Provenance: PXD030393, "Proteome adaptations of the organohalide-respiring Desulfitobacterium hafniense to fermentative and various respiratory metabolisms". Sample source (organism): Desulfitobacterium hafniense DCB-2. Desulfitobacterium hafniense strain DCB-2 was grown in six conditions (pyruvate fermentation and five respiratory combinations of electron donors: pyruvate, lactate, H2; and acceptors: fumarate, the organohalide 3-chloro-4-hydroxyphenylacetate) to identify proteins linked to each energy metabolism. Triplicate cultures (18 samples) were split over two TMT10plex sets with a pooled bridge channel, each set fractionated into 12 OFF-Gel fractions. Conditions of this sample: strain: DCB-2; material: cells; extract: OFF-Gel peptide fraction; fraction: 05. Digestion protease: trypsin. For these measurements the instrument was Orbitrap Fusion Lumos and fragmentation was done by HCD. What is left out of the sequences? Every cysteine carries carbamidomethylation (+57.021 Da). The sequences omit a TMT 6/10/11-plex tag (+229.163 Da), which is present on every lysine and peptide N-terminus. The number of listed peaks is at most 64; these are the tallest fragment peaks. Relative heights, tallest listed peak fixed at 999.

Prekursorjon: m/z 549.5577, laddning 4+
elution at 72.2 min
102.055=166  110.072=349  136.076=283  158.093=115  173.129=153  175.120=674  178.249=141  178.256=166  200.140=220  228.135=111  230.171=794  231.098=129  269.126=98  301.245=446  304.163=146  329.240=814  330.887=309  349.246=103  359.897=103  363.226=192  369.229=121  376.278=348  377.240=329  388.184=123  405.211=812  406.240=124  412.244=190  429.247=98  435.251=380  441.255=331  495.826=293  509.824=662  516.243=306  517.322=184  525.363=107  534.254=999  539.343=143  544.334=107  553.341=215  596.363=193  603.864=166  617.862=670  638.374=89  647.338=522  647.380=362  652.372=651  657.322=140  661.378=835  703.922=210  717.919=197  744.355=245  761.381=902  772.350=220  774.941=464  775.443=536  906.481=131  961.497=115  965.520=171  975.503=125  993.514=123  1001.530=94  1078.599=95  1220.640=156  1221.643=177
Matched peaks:
175.120 y1+
304.163 y2+
405.211 y3+
534.254 y4+
647.338 y5+
761.381 y6+
961.497 y8+
329.240 b1+
525.363 b3+
509.824 b7++
553.341 b8++
369.229 b8+++
617.862 b9++
412.244 b9+++
661.378 b10++
441.255 b10+++
717.919 b11++
774.941 b12++
158.093 y1-NH3+
388.184 y3-NH3+
516.243 y4-H2O+
744.355 y6-NH3+
544.334 b8-H2O++
652.372 b10-H2O++
301.245 a1+
200.140 internal-IN-CO
228.135 internal-IN
231.098 internal-ET
102.055 Imm-E
110.072 Imm-H
230.171 cleaved tag
775.443 b12++ iso1
Leading candidate: VPVLRSHSESINIETER (confidence 99%)
Calculated mass: 2194.1909 Da
Bond coverage: 12 of 16
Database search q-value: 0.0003